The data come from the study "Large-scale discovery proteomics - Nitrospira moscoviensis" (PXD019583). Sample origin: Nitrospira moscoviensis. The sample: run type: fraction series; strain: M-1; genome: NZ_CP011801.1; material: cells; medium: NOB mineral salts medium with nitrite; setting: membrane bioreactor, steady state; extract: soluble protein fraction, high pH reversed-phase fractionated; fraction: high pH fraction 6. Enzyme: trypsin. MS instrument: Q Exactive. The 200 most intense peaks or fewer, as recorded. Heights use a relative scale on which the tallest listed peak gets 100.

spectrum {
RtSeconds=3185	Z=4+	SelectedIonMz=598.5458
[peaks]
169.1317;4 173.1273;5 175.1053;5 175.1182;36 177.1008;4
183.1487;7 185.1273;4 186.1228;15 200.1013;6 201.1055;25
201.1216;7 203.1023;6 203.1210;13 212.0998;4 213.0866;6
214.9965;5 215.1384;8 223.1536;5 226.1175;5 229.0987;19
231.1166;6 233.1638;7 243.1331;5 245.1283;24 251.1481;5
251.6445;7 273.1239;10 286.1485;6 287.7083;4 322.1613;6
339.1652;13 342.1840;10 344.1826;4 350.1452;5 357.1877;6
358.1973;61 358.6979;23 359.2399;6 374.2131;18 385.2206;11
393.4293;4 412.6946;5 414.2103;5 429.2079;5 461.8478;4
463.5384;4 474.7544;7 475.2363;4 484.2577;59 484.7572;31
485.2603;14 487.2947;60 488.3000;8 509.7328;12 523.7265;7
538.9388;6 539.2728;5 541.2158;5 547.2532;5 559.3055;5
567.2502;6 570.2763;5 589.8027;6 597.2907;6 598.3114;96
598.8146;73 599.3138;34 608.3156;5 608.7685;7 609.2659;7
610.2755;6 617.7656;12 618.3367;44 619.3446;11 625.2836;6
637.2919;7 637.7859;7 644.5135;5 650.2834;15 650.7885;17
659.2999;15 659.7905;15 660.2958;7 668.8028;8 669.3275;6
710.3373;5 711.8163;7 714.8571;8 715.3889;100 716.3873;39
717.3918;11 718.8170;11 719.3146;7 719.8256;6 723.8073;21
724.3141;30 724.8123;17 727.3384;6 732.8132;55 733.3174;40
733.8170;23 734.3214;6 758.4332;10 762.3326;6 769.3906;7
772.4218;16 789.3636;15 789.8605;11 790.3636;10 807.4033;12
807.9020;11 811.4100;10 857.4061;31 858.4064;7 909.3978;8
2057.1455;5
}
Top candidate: VMEQHHFHSTTELVPMLAQR
Confidence: confident
Mass error: -3.5 ppm
Share of listed intensity explained: 52%
Bond coverage: 14 of 19
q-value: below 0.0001
Protein's organism: Nitrospira moscoviensis
Neutral mass: 2390.154 Da
Order not shown by the fragments: V1-M2, E3-H5, T11-E12, A18-Q19
Ion assignments: 715.3889: y(6) | 358.1973: y(6)++ | 487.2947: y(4) | 732.8132: b(12)++ | 618.3367: y(5) | 733.3174: b(12)++ isotope | 716.3873: y(6) isotope | 175.1182: y(1) | 724.3141: b(12)-NH3++ | 201.1055: internal PM-CO | 358.6979: y(6)++ isotope | 733.8170: b(12)++ 2nd isotope | 723.8073: b(12)-H2O++ | 229.0987: internal PM | 374.2131: y(3) | 724.8123: b(12)-NH3++ isotope | 789.3636: b(13)++ | 659.7905: b(11)-NH3++ | 659.2999: b(11)-H2O++ | 203.1210: a(2) | 617.7656: b(10)++ | 717.3918: y(6) 2nd isotope | 789.8605: b(13)++ isotope | 619.3446: y(5) isotope | 342.1840: internal PML | 790.3636: b(13)++ 2nd isotope | 909.3978: b(7) | 215.1384: internal EL-CO | 488.3000: y(4) isotope | 660.2958: b(11)-NH3++ isotope | 523.7265: b(8)++ | 609.2659: b(10)-NH3++ | 608.7685: b(10)-H2O++ | 357.1877: y(3)-NH3 | 286.1485: y(2)-NH3 | 567.2502: b(9)++ | 231.1166: b(2) | 200.1013: internal AQ | 734.3214: b(12)++ 3rd isotope | 762.3326: b(6) | 625.2836: b(5) | 203.1023: internal TT | 175.1053: internal TT-CO | 243.1331: internal EL | 344.1826: internal TEL | 185.1273: internal LA